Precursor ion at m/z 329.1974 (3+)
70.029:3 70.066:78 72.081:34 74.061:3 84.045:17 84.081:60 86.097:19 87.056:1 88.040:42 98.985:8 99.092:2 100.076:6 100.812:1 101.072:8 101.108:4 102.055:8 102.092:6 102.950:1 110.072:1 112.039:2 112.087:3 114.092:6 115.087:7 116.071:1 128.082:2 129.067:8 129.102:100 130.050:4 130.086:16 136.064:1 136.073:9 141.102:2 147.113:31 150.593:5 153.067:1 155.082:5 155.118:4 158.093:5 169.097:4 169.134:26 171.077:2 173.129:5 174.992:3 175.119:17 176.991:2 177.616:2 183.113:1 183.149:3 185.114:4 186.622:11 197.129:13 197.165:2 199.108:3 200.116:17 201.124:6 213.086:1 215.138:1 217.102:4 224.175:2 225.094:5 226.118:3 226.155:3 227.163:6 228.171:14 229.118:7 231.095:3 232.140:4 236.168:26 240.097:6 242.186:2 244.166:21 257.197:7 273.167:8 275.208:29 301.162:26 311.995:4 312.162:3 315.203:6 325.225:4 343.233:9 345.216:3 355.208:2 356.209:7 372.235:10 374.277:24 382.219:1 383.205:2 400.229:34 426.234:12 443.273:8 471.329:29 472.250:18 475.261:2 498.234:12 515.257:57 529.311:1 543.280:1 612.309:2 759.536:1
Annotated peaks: 70.066 is immonium P; 72.081 is immonium V; 74.061 is y1^2; 84.081 is immonium K-NH3; 88.040 is immonium D; 101.108 is immonium K; 112.087 is immonium R-NH3; 129.102 is y1-H2O; 130.086 is y1-NH3; 147.113 is y1; 169.134 is int(PV-CO); 173.129 is int(TV-CO); 183.113 is int(TV-H2O); 197.129 is int(PV); 200.116 is b1; 201.124 is int(TV); 213.086 is int(DP); 228.171 is int(VK); 236.168 is y4^2; 257.197 is y2-H2O; 273.167 is a2; 275.208 is y2; 301.162 is b2; 325.225 is int(PVK); 372.235 is a3; 374.277 is y3; 382.219 is b3-H2O; 383.205 is b3-NH3; 400.229 is b3; 471.329 is y4; 498.234 is b4-NH3; 515.257 is b4; 612.309 is b5
Leading candidate: (+43.01)-RTVDPVKK, very likely
Modifications: carbamylation on the N-terminus; Elemental formula: C42H76N14O13; Explained intensity: 68%; Bond coverage: 7 of 7

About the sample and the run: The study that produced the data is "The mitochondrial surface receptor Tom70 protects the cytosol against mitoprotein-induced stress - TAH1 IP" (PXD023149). Origin (species): Saccharomyces cerevisiae. The study examines how the mitochondrial outer membrane receptor Tom70 recruits cytosolic chaperones and protects the cytosol from mitochondrial precursor stress. This dataset is a GFP-Trap co-immunoprecipitation of a Tah1-related bait from yeast lysates analysed by LC-MS/MS to identify interaction partners. Yeast glass-bead lysis in NP-40 buffer, GFP-Trap immunoprecipitation, on-bead trypsin digest, C18 StageTip cleanup; 30 cm C18 column, 90 min gradient, Q Exactive HF, data-dependent top15 HCD. Experimental condition: material: cell lysate; extract: GFP-Trap immunoprecipitate. Proteins were digested with trypsin. Analysis was carried out on Q Exactive HF. Fragment m/z values are singly charged equivalents where a charge could be assigned, and as recorded otherwise.